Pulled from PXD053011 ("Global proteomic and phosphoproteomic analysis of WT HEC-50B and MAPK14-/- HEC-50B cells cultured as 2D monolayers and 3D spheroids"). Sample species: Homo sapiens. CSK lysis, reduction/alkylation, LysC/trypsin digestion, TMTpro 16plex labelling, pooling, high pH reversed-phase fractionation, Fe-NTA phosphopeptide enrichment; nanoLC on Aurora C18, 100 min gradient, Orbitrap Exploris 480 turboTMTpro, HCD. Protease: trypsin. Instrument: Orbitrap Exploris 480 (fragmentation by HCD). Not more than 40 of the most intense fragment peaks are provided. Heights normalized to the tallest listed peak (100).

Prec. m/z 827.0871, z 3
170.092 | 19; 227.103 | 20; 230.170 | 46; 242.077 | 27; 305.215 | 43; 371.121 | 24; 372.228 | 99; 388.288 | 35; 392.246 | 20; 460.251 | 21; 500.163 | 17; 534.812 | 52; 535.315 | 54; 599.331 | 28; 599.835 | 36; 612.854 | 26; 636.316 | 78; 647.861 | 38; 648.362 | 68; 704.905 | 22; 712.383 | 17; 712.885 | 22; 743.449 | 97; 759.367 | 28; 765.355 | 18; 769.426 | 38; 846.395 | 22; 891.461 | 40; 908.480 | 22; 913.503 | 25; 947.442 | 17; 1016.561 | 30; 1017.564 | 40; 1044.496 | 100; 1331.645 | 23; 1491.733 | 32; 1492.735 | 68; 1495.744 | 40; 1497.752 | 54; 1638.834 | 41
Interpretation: [+304.2071]-RAQT[+79.9663]PPISSLPTSPSDEVGR [very likely, 90%]
Elemental formula: C96[13C]7H173N28[15N]2O38P | Explained intensity: 33% | Organism: Homo sapiens | Neutral mass: 2478.239 Da | Stretches of unproven order: R1-T4, P5-I7, S8-L10, P14-D16, E17-R20
Peak identities: intact tag = 305.22, b4-H3PO4 2+ = 372.23, y4 = 460.25, b9-H3PO4 2+ = 612.85, b4-H3PO4 = 743.45, y7 = 759.37, y8 = 846.40, y9 = 947.44, y10 = 1044.50, y13 = 1331.65, y16 = 1638.83